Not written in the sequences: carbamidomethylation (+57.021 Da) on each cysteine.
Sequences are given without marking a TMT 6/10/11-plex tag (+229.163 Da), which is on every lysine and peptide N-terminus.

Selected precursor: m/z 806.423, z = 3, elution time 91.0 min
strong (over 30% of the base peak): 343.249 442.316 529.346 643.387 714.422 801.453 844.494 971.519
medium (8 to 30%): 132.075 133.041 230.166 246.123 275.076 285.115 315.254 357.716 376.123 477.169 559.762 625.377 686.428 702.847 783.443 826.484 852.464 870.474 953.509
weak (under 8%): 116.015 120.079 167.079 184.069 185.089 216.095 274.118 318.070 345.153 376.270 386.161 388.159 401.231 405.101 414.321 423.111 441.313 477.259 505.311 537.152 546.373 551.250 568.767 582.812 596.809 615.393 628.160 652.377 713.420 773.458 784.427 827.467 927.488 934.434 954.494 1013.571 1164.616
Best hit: YVRPGGGFEPN[Deamidated]FTLFEK (prob. 0.35) or something unlisted (prob. 0.65)
Neutral mass: 2416.247 Da
Ion assignments: y1 at 376.270, y2 at 505.311, y3 at 652.377, y6 at 1013.571, b9++ at 596.809, b11++ at 702.847, F immonium at 120.079, tag ion at 230.166

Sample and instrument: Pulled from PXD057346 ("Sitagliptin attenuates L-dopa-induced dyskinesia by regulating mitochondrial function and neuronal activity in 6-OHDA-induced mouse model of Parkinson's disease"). The sample comes from Mus musculus. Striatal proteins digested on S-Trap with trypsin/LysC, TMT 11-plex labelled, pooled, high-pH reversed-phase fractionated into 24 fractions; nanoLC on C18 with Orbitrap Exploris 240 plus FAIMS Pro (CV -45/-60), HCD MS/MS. Recorded for this sample: run type: fraction series; material: striatum; mixed conditions: vehicle + L-dopa and sitagliptin + L-dopa; fraction: fraction 11. The digestion used trypsin. Tandem mass spectra were obtained on Orbitrap Exploris 240 by means of HCD fragmentation.